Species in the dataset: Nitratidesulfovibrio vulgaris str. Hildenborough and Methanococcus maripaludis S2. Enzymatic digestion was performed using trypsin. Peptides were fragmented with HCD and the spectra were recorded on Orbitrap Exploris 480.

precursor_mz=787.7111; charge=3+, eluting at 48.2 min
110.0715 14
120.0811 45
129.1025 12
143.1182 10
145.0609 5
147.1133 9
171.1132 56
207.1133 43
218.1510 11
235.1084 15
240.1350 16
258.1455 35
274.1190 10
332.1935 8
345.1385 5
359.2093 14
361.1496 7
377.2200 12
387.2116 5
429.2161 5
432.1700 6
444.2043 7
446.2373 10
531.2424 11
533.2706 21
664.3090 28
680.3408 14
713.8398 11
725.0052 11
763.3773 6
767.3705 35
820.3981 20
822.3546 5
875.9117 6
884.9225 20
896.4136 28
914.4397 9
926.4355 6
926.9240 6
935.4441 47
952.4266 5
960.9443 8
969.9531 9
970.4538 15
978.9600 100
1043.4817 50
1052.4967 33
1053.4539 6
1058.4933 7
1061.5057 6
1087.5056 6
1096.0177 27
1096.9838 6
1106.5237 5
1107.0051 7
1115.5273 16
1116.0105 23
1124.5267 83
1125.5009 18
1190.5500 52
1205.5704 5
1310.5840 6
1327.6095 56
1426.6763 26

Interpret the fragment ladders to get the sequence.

Charge 3+ and m/z 787.7111 put the neutral mass of the precursor at 2360.111 Da.

y series | from C-terminus | start H2O + H+ (19.018):
y1 147.1133: +128.0955 = K
y2 218.1510: +71.0377 = A
y3 332.1935: +114.0425 = N
y4 446.2373: +114.0438 = N
y5 533.2706: +87.0333 = S
y6 680.3408: +147.0702 = F
y7 767.3705: +87.0297 = S
y8 896.4136: +129.0431 = E
y9 1043.4817: +147.0681 = F
y10 1190.5500: +147.0683 = F
y11 1327.6095: +137.0595 = H
y12 1426.6763: +99.0668 = V
Intact peptide (MH+) less the final y ion: 934.44 = an unread stretch

Here is the b series, read from the N-terminus and starting from a proton (1.007):
b2 171.1132: +170.1059 = a mass that would fit A + V, or G + L/I
b3 258.1455: +87.0323 = S
b? 935.4441: +677.2986 = an unread stretch

Sequence with mass gaps: [170.1059 Da]S[677.2986 Da]VHFFESFSNNAK.

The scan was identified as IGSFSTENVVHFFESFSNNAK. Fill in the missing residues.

170.1059 = IG (calculated 170.106)
677.2986 = FSTENV (calculated 677.302)
The whole peptide comes to 2360.107 Da, against 2360.111 measured.

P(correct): 99%
Labelled peaks: y17++ at 978.96; y20++ at 1124.53; y11+ at 1327.61; b2+ at 171.11; y10+ at 1190.55; y9+ at 1043.48; b9+ at 935.44; F immonium at 120.08; SF-CO internal at 207.11; y7+ at 767.37; b3+ at 258.15; y18++ at 1052.50; y11++ at 664.31; y8+ at 896.41; y19++ at 1096.02; y12+ at 1426.68; y20-NH3++ at 1116.01; y5+ at 533.27; y15++ at 884.92; y14++ at 820.40; b3-H2O+ at 240.14; SF internal at 235.11; y17-NH3++ at 970.45; y6+ at 680.34; H immonium at 110.07; y1-H2O+ at 129.10; y2+ at 218.15; y12++ at 713.84; y4+ at 446.24; a2+ at 143.12; y1+ at 147.11; y17-H2O++ at 969.95; y3+ at 332.19; y15-H2O++ at 875.91; y11-NH3+ at 1310.58; y19-NH3++ at 1087.51; y16-NH3++ at 926.92; y16-H2O++ at 926.44; y13++ at 763.38; GS internal at 145.06; TEN internal at 345.14